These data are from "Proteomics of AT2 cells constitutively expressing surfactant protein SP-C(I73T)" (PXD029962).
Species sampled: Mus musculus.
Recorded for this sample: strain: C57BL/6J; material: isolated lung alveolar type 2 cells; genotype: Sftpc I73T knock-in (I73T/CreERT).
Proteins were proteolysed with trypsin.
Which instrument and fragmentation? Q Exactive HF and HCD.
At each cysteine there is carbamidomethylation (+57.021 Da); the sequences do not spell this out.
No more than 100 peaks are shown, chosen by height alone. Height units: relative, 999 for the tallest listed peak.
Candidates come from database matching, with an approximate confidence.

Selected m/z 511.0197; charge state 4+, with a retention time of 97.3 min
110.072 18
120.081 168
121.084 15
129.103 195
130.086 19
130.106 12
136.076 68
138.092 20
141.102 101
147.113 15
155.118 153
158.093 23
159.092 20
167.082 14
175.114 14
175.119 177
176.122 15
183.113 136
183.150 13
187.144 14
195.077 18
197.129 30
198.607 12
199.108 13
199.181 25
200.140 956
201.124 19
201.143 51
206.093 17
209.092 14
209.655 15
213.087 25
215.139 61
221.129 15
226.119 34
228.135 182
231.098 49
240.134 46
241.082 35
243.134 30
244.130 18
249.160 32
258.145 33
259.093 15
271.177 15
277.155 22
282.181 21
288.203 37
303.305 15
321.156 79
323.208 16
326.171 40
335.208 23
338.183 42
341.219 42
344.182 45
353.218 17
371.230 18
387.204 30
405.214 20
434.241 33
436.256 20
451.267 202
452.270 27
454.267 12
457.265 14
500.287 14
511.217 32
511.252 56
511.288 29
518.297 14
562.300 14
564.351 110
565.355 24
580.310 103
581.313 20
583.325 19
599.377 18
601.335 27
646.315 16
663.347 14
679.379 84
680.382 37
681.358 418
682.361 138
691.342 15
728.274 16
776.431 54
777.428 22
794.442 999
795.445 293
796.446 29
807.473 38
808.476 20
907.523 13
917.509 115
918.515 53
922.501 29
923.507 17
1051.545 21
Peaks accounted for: 120.081: imm(F), 121.084: imm(F) M+1, 136.076: imm(Y), 158.093: y1-NH3, 175.119: y1, 176.122: y1 M+1, 240.134: b2-H2O, 258.145: b2, 271.177: y2-NH3, 288.203: y2, 353.218: b3-H2O, 371.230: b3, 434.241: y3-NH3, 451.267: y3, 452.270: y3 M+1, 454.267: b4-H2O, 564.351: y4, 565.355: y4 M+1, 601.335: b5-H2O, 646.315: y10-H2O++, 679.379: y5, 680.382: y5 M+1, 807.473: y6, 808.476: y6 M+1, 922.501: y7, 923.507: y7 M+1, 1051.545: y8
Likeliest peptide: EKLTFLEEEDKDLYIR, firm
Modified residues: none
Calculated monoisotopic mass: 2040.0415 Da
Precursor mass error: +4.0 ppm
Explained intensity: 20%
Bond coverage: 10 of 15
Residues whose order the peaks leave open: E1-K2, T4-E8